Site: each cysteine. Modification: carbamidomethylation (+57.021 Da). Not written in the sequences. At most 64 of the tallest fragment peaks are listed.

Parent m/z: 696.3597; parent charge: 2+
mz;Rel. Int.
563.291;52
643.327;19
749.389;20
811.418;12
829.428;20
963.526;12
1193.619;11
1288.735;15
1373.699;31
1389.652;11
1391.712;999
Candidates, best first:
- PTTEK(+86.04)SVPYQR 0.40
Assignments:
563.291: y4+
749.389: y6+
963.526: y7+
1193.619: y9+
643.327: b5+
829.428: b7+
811.418: b7-H2O+
1391.712: prec+

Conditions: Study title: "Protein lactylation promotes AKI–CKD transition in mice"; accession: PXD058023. Taxonomy: Mus musculus. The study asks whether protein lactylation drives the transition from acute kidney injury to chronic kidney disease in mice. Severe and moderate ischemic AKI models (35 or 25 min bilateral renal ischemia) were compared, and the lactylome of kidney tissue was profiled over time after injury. Sample details: material: kidney. The protein sample was treated with trypsin for digestion. Data were collected on timsTOF Pro. Multiply charged fragments may be listed at their singly charged m/z, since the data were charge-deconvoluted.